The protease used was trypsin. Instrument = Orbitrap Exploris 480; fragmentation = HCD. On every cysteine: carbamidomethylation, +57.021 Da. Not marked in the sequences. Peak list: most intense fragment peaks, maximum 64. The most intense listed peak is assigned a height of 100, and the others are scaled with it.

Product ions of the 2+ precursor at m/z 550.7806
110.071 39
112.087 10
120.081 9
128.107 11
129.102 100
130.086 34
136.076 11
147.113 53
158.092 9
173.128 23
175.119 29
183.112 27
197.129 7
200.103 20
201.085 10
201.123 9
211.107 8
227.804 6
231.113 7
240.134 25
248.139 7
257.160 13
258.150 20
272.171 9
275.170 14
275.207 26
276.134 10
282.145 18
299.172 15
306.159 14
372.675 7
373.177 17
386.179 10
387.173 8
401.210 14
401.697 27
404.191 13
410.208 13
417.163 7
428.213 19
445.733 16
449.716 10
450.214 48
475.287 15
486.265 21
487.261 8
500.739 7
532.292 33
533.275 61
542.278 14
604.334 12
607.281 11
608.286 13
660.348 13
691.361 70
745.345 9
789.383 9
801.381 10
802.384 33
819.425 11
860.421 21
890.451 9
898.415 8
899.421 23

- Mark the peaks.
  147.113 -> y1 | 275.207 -> y2 | 475.287 -> y4 | 604.334 -> y5 | 691.361 -> y6 | 819.425 -> y7 | 890.451 -> y8 | 445.733 -> y8++ | 211.107 -> b2 | 282.145 -> b3 | 410.208 -> b4 | 129.102 -> y1-H2O | 130.086 -> y1-NH3 | 401.210 -> y7-H2O++ | 401.697 -> y7-NH3++ | 486.265 -> y9-H2O++ | 183.112 -> a2 | 299.172 -> int. VAQ | 417.163 -> int. SEAE

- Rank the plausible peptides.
  * [Gln->pyro-Glu]-QVAQSEAEKK (confidence 99%)